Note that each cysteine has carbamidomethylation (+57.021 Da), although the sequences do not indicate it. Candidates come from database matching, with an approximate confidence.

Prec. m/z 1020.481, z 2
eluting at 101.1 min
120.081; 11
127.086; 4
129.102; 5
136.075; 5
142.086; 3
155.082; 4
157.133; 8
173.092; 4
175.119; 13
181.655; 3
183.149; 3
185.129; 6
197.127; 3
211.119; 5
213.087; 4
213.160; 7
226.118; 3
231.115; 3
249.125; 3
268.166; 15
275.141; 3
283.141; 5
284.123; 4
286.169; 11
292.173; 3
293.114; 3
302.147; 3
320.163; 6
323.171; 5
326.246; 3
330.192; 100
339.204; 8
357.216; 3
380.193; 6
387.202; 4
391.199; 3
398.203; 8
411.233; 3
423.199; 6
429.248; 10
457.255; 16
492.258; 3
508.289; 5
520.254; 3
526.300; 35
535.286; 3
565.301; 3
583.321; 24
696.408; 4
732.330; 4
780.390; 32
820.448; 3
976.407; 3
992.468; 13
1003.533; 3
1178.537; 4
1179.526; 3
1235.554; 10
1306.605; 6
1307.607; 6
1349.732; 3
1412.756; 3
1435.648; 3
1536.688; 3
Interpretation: ALTAFTEAGGEPDARYEIE, firm
Modifications: none; Monoisotopic mass: 2038.9484 Da; Backbone bonds with an ion: 9 of 18; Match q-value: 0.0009; Protein match: Probable transcriptional regulatory protein (Rv1404, P71672); Species: Mycobacterium tuberculosis; Precursor neutral mass: 2038.947 Da
Ions assigned:
ion	m/z
F immonium	120.081
Y immonium	136.075
a2	157.133
b2	185.129
b3-H2O	268.166
int. TAF	320.163
b4-H2O	339.204
b4	357.216
int. ARYE	520.254
int. PDARYE	732.330
y6	780.390
y8	992.468
y10	1178.537
y11	1235.554
y12	1306.605
y12 13C	1307.607
y13	1435.648
y14	1536.688

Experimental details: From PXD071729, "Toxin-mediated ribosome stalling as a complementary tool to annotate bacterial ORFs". The biological material was derived from Mycobacterium tuberculosis H37Rv. Digestion enzyme: trypsin. Acquisition instrument: Orbitrap Eclipse.